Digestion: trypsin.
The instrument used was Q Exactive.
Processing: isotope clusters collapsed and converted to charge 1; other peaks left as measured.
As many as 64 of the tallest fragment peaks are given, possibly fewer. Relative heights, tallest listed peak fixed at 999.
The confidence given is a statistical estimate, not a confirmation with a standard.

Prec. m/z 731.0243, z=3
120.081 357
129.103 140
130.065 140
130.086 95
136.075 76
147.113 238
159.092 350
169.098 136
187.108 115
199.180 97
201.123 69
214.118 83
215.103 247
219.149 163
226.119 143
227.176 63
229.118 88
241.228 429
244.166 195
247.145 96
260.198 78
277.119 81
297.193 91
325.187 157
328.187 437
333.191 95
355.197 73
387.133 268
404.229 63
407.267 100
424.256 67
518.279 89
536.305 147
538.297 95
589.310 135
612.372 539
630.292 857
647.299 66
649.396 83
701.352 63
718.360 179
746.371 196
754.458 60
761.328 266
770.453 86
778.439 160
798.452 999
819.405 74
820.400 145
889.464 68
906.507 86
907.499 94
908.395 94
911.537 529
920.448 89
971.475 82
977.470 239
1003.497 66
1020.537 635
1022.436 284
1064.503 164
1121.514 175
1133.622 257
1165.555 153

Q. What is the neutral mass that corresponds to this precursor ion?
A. That works out to 2190.051 Da: (m/z − 1.00728) × 3.

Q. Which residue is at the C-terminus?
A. It is lysine (K).

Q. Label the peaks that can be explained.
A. 147.113: y(1) | 244.166: y(2) | 187.108: y(3)^2 | 630.292: y(5) | 761.328: y(6) | 908.395: y(7) | 1022.436: y(8) | 1121.514: y(9) | 247.145: b(2) | 746.371: b(7) | 971.475: b(10) | 129.103: y(1)-H2O | 130.086: y(1)-NH3 | 355.197: y(3)-H2O | 219.149: a(2) | 226.119: internal PAG | 325.187: internal PAGV | 387.133: internal PC(+57.02)E | 424.256: internal PAGVV | 538.297: internal PAGVVN | 120.081: immonium F

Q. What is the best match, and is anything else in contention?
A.
1. VFEEAGLPAGVVNFMPC(+57.02)EPK, almost certain, 99%